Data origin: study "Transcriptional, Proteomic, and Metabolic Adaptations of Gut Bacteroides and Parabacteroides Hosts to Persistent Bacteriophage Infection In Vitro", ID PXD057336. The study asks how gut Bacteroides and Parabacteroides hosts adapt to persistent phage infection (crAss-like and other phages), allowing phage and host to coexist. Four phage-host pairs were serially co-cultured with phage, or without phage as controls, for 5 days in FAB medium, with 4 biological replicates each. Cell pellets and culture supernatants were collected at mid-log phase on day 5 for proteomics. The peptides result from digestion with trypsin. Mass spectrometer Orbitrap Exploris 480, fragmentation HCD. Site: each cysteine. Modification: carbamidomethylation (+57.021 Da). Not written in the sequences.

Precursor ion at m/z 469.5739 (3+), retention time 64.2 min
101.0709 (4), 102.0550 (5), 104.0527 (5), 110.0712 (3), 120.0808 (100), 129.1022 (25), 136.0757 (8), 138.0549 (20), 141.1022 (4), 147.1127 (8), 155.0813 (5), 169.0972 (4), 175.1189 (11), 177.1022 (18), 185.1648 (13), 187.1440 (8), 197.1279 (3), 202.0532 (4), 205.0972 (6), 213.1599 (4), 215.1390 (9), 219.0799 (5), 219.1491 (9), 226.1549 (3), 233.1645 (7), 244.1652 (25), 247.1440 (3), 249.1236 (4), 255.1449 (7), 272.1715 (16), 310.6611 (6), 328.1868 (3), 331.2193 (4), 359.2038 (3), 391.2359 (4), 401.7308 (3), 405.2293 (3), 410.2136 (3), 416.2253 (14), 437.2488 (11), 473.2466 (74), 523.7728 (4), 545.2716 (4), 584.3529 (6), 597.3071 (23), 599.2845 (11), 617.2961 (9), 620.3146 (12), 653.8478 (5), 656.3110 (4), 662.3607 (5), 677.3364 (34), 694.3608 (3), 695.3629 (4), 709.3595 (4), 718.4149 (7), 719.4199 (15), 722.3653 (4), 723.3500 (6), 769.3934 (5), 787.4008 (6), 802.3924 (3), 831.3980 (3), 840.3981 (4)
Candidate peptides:
1) ELKDMIGFGGSPR (prob. 0.99)
Mods: none
Formula: C61H99N17O19S
Calculated mass: 1405.7024 Da
Intensity explained: 53%
Residues whose order the peaks leave open: E1-M5
Identified fragments: 102.0550 -> a1; 104.0527 -> imm M; 120.0808 -> imm F; 175.1189 -> y1; 177.1022 -> internal GF-28; 205.0972 -> internal GF; 215.1390 -> a2; 255.1449 -> y2-17; 272.1715 -> y2; 310.6611 -> y6^2; 359.2038 -> y3; 416.2253 -> y4; 473.2466 -> y5; 599.2845 -> b5-18; 617.2961 -> b5; 620.3146 -> y6; 677.3364 -> y7; 769.3934 -> b7-18; 787.4008 -> b7